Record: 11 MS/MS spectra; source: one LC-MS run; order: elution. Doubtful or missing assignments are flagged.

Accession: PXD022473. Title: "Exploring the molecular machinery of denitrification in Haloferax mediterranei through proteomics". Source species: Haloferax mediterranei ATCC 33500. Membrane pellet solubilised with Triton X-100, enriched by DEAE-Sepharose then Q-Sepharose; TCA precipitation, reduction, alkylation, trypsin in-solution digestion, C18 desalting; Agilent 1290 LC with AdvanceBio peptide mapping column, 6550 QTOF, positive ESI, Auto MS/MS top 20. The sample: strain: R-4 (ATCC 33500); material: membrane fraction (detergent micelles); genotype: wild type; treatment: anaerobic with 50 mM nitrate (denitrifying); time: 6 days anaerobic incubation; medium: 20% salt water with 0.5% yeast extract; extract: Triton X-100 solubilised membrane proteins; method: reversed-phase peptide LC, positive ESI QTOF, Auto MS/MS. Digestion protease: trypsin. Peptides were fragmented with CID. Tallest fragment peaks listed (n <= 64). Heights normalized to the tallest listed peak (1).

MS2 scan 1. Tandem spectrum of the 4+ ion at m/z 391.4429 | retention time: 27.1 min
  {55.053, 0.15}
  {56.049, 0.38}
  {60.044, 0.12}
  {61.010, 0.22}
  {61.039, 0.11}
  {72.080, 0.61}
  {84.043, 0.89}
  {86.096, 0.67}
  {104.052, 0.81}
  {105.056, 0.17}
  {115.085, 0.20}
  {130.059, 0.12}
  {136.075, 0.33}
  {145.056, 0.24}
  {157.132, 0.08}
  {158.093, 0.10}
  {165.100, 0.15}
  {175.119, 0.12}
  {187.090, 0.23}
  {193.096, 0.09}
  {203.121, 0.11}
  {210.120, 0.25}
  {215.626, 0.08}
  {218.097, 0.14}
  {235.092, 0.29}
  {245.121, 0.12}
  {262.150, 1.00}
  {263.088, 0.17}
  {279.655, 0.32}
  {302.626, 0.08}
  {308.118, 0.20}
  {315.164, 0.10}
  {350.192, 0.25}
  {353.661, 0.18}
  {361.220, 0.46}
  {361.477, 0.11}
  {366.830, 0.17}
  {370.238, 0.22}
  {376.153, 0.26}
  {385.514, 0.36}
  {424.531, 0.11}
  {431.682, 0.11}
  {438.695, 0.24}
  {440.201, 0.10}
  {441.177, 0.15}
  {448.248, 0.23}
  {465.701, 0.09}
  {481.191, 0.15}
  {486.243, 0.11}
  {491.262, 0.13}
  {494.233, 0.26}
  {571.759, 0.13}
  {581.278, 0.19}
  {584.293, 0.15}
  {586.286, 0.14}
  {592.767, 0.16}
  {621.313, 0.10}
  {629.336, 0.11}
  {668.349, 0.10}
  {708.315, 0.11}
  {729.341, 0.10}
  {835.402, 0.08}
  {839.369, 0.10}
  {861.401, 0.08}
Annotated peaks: nothing assigned
Peptide: unknown

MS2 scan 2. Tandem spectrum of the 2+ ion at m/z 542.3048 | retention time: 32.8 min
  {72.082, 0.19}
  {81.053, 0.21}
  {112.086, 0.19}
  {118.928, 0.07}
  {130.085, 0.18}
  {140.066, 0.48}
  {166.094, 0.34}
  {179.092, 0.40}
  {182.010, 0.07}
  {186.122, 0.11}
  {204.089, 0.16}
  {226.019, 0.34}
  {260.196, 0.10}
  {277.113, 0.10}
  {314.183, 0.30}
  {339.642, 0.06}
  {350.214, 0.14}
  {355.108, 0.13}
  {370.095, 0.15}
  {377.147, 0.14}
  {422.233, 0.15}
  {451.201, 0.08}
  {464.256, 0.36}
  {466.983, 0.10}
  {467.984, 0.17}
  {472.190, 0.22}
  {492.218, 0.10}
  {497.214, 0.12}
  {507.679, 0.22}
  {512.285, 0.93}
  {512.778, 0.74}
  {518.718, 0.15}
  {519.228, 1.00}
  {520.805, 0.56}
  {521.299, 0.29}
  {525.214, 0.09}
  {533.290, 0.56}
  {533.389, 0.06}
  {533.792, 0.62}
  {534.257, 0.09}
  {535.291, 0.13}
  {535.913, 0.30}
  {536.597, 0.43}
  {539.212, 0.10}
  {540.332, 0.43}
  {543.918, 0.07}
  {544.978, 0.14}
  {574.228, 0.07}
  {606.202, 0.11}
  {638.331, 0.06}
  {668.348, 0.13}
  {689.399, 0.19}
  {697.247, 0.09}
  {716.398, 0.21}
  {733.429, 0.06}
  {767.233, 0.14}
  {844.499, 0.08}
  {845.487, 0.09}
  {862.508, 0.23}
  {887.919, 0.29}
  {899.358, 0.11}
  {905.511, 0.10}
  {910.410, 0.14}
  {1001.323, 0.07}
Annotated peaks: nothing assigned
Peptide: no reliable match

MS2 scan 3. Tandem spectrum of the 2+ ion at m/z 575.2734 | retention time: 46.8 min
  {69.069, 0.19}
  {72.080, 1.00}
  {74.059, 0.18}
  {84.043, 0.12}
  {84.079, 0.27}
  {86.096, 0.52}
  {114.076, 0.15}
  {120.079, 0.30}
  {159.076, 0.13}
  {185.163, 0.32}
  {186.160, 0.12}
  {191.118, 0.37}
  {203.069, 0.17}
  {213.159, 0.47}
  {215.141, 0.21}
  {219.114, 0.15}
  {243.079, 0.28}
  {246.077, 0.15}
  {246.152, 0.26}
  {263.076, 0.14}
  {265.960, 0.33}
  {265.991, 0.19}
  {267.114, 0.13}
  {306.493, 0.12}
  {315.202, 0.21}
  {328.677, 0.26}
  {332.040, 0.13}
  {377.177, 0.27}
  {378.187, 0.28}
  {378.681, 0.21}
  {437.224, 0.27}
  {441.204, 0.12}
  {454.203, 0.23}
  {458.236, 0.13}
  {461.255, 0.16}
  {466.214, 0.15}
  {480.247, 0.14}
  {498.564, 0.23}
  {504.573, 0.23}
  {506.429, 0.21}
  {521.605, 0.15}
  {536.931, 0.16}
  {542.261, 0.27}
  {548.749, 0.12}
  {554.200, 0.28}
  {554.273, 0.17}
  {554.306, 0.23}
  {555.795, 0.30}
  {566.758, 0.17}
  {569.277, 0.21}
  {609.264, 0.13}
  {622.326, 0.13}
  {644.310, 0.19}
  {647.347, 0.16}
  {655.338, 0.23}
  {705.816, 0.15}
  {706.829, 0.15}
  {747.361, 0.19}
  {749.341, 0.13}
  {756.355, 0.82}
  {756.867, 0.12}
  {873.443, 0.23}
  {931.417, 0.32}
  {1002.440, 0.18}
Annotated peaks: 246.15: y2, 458.24: y4, 644.31: y5, 931.42: y8, 466.21: y8++, 1002.44: y9, 219.11: b2, 377.18: b4, 441.20: y4-NH3, 191.12: a2, 566.76: precursor-NH3++, 84.04: Imm-E-H2O, 120.08: Imm-F
Peptide: FAASEWPDAR
Confidence: 55%
Could also be: another sequence or form 45%

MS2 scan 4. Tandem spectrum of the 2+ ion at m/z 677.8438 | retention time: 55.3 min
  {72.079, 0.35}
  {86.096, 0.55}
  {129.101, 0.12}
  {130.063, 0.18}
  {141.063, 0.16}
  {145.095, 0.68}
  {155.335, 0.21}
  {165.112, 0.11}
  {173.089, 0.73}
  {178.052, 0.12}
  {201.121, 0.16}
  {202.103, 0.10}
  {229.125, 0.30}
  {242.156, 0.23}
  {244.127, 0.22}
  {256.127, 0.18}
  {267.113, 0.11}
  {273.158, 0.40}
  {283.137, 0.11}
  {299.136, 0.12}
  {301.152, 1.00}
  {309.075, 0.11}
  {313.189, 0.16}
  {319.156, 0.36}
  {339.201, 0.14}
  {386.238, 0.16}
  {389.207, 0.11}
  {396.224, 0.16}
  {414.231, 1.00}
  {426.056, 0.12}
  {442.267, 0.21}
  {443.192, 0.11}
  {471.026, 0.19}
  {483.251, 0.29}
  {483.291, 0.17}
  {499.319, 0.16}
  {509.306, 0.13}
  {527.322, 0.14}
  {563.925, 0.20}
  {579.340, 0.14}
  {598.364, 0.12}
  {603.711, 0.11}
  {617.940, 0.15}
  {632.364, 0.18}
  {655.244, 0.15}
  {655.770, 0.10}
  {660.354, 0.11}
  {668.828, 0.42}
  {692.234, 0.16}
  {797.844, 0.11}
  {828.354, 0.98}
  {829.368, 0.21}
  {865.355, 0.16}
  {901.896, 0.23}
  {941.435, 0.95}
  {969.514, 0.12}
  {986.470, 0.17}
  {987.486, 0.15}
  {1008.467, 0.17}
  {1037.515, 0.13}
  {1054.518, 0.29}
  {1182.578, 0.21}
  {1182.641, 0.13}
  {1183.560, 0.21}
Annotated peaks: nothing assigned
Peptide: none found

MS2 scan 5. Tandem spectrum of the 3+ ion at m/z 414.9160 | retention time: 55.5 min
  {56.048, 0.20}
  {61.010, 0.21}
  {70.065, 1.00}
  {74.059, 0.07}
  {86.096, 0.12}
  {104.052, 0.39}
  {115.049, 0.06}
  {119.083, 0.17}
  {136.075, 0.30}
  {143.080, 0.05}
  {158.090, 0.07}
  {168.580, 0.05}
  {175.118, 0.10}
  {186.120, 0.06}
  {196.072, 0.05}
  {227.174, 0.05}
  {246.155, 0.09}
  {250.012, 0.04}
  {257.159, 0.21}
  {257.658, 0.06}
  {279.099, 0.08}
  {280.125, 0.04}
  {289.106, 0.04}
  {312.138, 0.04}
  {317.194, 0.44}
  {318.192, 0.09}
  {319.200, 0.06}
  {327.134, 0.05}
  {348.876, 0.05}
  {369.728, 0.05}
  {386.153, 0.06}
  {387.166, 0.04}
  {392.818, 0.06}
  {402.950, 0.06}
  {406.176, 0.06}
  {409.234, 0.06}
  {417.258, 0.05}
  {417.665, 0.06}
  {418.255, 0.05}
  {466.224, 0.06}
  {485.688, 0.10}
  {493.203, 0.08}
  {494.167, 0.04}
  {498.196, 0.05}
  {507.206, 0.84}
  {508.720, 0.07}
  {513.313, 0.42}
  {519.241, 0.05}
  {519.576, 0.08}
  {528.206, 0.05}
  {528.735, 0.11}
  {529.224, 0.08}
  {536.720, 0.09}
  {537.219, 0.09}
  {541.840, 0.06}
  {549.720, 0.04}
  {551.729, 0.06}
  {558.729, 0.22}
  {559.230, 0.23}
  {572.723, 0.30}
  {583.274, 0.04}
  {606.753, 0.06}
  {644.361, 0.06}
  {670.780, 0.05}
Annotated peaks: nothing assigned
Peptide: unassigned

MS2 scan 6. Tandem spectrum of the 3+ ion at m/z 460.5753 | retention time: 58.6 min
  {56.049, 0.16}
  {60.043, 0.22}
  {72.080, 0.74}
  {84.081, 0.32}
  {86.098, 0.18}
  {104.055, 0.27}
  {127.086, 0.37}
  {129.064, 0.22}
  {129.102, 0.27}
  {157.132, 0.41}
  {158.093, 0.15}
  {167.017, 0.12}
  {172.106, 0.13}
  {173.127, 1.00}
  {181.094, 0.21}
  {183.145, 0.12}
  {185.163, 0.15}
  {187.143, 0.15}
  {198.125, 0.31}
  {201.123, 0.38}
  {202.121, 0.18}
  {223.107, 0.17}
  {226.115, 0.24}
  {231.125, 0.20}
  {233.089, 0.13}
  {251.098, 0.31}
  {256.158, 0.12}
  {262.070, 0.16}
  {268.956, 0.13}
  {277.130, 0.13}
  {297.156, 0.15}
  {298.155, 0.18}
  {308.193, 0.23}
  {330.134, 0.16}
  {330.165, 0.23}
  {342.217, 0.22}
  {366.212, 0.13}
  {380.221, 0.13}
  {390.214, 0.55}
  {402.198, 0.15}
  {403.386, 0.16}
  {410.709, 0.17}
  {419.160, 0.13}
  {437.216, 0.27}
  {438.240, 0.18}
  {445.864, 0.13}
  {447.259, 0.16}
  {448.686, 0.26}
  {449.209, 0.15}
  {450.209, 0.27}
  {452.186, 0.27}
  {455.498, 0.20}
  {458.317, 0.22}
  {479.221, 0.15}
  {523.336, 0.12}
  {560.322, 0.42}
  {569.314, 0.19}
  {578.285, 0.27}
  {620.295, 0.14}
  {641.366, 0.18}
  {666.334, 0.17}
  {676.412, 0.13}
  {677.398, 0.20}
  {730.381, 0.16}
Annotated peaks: nothing assigned
Peptide: no peptide assigned

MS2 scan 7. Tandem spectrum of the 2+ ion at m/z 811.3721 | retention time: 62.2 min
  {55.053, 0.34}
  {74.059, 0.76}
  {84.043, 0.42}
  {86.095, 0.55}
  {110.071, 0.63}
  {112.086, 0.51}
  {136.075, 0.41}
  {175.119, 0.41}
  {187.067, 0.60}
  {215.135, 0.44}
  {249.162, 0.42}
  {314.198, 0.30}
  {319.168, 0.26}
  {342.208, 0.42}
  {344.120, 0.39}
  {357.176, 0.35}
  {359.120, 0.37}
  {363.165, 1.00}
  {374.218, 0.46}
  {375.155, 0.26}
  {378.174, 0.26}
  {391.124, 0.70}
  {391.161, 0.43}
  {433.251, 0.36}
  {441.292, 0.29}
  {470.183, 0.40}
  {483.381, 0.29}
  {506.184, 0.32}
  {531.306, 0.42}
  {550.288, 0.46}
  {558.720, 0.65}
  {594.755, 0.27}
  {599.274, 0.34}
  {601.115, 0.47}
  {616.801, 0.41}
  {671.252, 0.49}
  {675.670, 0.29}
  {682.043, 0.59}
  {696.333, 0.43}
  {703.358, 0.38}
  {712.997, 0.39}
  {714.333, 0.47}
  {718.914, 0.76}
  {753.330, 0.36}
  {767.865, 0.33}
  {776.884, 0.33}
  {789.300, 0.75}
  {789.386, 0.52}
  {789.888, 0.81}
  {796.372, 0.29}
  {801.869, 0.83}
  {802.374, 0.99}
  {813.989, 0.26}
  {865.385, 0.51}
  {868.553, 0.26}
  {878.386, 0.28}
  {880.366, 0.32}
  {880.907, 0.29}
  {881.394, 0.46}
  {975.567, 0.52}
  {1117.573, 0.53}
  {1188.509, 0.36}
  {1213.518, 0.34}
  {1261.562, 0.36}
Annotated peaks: nothing assigned
Peptide: no peptide assigned

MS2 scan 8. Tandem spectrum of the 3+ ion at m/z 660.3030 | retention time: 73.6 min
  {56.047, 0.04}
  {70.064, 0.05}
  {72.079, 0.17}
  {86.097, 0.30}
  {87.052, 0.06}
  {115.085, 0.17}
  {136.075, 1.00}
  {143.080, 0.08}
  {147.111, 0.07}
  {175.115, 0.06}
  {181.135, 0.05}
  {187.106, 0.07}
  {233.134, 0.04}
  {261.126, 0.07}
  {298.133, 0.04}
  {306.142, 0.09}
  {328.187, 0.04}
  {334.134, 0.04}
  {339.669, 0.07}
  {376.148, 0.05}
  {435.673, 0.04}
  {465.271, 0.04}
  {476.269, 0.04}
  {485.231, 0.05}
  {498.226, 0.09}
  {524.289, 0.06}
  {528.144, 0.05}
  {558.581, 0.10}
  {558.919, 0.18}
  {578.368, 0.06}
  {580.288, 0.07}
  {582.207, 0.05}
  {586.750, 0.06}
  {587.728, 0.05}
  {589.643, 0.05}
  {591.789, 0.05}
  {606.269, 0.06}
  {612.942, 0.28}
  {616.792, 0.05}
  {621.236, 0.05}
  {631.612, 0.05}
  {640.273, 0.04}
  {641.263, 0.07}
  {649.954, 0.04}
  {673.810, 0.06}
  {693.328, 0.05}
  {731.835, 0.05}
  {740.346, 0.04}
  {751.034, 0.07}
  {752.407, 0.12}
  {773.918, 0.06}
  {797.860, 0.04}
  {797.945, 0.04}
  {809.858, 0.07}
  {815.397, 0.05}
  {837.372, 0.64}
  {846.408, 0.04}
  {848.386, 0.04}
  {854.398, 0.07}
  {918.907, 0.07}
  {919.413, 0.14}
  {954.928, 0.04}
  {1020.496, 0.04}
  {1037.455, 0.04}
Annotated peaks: 147.11: y1, 673.81: y11++, 837.37: y14++, 558.58: y14+++, 918.91: y15++, 143.08: b2, 306.14: b3, 115.09: a2, 376.15: YPD internal, 70.06: Imm-P, 86.10: Imm-L/I, 136.08: Imm-Y, 558.92: y14+++ isotope, 919.41: y15++ isotope
Peptide: AAYPDDFRDTLSEMGYK
Confidence: 30%
Could also be: another sequence or form 70%

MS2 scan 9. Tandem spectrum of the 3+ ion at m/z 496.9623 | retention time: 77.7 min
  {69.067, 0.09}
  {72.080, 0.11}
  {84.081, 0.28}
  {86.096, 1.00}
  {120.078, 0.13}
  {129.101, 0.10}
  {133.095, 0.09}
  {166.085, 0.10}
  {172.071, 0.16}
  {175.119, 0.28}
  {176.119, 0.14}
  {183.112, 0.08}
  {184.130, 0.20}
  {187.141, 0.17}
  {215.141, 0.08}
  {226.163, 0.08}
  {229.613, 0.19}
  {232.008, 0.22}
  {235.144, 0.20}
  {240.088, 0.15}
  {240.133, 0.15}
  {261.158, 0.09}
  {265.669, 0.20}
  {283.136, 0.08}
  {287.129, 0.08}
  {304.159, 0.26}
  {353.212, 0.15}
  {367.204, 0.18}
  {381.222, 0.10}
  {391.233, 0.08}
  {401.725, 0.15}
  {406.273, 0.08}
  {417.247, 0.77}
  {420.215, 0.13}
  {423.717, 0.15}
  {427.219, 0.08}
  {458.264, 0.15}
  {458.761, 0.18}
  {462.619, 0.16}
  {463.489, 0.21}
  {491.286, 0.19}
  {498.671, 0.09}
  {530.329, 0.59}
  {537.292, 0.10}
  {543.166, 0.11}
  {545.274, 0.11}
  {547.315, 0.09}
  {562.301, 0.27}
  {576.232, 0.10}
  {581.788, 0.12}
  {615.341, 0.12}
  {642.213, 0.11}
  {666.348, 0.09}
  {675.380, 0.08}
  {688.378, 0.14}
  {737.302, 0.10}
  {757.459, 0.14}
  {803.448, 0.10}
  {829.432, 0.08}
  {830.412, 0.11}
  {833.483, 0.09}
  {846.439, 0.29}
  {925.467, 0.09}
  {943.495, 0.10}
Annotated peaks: nothing assigned
Peptide: no peptide assigned

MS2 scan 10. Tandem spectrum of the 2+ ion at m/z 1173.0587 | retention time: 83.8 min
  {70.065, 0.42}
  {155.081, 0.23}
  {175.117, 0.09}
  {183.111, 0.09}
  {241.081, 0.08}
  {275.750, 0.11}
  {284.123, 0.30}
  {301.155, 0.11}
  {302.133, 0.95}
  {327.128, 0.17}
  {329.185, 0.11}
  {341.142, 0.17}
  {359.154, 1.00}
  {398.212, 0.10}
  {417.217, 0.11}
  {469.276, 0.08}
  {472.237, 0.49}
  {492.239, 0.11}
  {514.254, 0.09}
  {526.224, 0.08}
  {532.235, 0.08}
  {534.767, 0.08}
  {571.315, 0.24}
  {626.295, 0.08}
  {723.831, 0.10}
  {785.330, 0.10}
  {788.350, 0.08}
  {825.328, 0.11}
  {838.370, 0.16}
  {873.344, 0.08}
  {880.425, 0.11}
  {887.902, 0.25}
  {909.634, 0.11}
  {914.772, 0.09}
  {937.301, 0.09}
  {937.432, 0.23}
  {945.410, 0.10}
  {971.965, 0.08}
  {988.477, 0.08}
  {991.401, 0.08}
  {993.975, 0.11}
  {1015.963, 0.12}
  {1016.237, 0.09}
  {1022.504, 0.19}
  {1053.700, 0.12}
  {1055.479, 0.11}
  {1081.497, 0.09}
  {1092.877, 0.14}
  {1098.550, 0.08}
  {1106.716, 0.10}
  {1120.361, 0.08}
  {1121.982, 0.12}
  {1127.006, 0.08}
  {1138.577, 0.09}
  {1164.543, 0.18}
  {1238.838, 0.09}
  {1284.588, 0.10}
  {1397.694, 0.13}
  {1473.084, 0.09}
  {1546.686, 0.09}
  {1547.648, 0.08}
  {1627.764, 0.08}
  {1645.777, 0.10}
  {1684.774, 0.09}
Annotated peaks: 302.13: y3, 359.15: y4, 472.24: y5, 571.32: y6, 1098.55: y11, 1546.69: b15, 1645.78: b16, 887.90: b17++, 937.43: b18++, 993.98: b19++, 1022.50: b20++, 284.12: y3-H2O, 341.14: y4-H2O, 183.11: b2-H2O, 417.22: b4-H2O, 532.24: b5-H2O, 1627.76: b16-H2O, 1164.54: precursor-NH3++, 155.08: GP internal, 70.07: Imm-P
Peptide: VTSFDTDSHVGTGELVEVLGPEG
Confidence: 90%
Modifications: none
Theoretical neutral mass: 2344.1071 Da
Intensity explained: 55%
From protein: 30S ribosomal protein S1 (HFX_1469, I3R4L7)

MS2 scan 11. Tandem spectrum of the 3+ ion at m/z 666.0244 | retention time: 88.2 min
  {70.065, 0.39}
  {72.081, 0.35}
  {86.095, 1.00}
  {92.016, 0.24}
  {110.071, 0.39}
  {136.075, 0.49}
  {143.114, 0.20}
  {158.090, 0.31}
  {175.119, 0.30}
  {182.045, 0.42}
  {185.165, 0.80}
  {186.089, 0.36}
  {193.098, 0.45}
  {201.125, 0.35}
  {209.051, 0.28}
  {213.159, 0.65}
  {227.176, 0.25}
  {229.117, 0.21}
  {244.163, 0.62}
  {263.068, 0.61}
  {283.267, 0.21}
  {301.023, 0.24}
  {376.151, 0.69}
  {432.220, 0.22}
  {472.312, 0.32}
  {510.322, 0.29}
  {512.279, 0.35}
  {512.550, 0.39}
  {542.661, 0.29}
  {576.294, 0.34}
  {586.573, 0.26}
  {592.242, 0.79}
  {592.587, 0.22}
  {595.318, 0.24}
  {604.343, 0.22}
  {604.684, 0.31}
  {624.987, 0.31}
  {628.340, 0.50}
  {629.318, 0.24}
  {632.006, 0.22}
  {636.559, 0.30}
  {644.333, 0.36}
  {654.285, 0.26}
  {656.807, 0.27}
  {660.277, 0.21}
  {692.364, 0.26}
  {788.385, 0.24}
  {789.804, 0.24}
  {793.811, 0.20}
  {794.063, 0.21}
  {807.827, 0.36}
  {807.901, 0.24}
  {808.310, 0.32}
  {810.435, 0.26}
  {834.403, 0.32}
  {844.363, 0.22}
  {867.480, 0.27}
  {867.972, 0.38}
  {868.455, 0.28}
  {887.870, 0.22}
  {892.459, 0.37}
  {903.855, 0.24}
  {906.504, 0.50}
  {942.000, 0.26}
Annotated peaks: nothing assigned
Peptide: none found